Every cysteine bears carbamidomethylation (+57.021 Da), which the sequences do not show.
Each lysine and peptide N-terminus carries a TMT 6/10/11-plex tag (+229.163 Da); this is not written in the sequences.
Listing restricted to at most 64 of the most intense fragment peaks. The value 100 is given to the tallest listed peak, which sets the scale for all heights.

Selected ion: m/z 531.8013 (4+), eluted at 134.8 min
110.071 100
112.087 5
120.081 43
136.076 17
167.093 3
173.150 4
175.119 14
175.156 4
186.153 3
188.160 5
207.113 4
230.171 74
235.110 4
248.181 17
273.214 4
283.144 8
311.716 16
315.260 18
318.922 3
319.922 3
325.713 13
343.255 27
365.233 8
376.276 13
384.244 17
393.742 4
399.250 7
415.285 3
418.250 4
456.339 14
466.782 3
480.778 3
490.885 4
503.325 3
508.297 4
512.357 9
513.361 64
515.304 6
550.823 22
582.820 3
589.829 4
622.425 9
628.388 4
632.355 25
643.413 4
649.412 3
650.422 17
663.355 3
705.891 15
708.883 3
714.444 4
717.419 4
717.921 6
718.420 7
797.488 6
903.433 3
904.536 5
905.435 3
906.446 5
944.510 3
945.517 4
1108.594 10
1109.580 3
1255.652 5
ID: IIGHFYASQM[Oxidation]AQRK
Match confidence: secure
Modifications: oxidation on M10
Elemental formula: C90[13C]8H156N24[15N]2O24S
Theoretical neutral mass: 2123.1716 Da
Matched intensity: 64%
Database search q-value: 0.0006
Source protein: Insulin-like growth factor 2 mRNA-binding protein 1 (Igf2bp1, O88477)
Protein's organism: Mus musculus
Peak identities: immonium H 110.071, immonium R-NH3 112.087, immonium F 120.081, immonium Y 136.076, internal YA-CO 207.113, cleaved tag 230.171, internal YA 235.110, a1 315.260, b4++ 325.713, b1 343.255, y1 376.276, b5++ 399.250, b2 456.339, b6++ 480.778, b3 513.361, y8-CH4SO++ 550.823, y8++ 582.820, a4 622.425, y3-NH3 643.413, b4 650.422, y4-NH3 714.444, b5 797.488

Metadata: The sample was taken from Mus musculus. Recorded for this sample: strain: C3H/10T1/2; material: cell lysate; extract: 4xS1m aptamer RNA pulldown, RNase A eluate. Proteins were subjected to digestion with trypsin. Acquisition details: instrument LTQ Orbitrap Elite, fragmentation HCD.